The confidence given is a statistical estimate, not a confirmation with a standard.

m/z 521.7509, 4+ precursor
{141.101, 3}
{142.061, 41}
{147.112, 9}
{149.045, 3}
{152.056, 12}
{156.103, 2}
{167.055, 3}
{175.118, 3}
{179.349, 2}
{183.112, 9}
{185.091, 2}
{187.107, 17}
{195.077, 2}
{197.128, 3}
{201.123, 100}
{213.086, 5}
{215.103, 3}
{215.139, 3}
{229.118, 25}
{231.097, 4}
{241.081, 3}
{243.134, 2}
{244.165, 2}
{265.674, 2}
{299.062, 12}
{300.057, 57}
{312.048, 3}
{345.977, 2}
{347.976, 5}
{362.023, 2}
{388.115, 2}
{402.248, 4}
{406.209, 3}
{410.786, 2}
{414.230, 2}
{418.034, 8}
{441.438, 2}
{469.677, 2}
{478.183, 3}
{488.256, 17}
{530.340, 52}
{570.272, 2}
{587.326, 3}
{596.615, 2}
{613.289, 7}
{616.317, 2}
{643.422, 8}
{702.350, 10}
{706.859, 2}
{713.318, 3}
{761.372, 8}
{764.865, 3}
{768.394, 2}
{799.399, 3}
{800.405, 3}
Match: DLEEANM(ox)NHENQLGGLRK
Certainty: 90%
PTMs: oxidation on M7 | Molecular formula: C84H138N28O32S | Share of listed intensity explained: 42% | Cleavages seen: 6 of 17 | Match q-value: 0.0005 | Neutral mass: 2082.974 Da
Annotation: y1 147.112, a2 201.123, internal-LE-CO 215.139, b2 229.118, internal-LE 243.134, y5^2 265.674, y5 530.340, y6 643.422, y12^2 706.859, y14^2 799.399

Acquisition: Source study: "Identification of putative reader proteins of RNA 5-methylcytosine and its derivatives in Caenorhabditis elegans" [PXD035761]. The biological material was derived from Caenorhabditis elegans. The sample: material: whole worm lysate, RNA bait pulldown; time: gravid adult; medium: NGM plates with E. coli HB101. The digest was prepared with trypsin. Instrument = Q Exactive. Fragments with a clear isotope pattern were recalculated as singly charged ions.